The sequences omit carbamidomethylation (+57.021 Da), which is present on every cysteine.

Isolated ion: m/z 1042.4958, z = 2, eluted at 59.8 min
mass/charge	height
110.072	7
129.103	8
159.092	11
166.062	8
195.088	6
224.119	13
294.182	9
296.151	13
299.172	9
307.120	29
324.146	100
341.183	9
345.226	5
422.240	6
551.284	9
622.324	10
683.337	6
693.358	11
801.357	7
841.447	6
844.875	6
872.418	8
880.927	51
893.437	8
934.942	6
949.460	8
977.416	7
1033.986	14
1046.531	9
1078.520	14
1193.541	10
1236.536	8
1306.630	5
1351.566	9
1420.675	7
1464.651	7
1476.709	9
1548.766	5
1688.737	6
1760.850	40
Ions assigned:
| m/z | ion |
|---|---|
| 110.072 | imm. H |
| 129.103 | y1-H2O |
| 159.092 | imm. W |
| 294.182 | y2 |
| 296.151 | a2 |
| 324.146 | b2 |
| 341.183 | internal PDK |
| 422.240 | y3 |
| 551.284 | y4 |
| 622.324 | y5 |
| 683.337 | internal PDKNLD |
| 693.358 | y6 |
| 872.418 | y16-NH3(2+) |
| 880.927 | y16(2+) |
| 893.437 | y8 |
| 949.460 | y17(2+) |
| 1033.986 | parent-NH3(2+) |
| 1078.520 | y10 |
| 1193.541 | y11 |
| 1306.630 | y12 |
| 1420.675 | y13 |
| 1548.766 | y14 |
| 1760.850 | y16 |
Candidate sequences:
1. WHPDKNLDNAAEAAEQFK, probability 99%
Modified residues: none | Mass error: +0.5 ppm | Backbone bonds with an ion: 13 of 17 | Species: Homo sapiens | Order not fixed by the main ion series: P3-D4, N9-A10, A11-E12, F17-K18

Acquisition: Sample source (organism): Homo sapiens. Sample details: material: bladder tissue; method: LC-MS/MS, Q Exactive HF. Digestion protease: trypsin. Fragmentation method: HCD.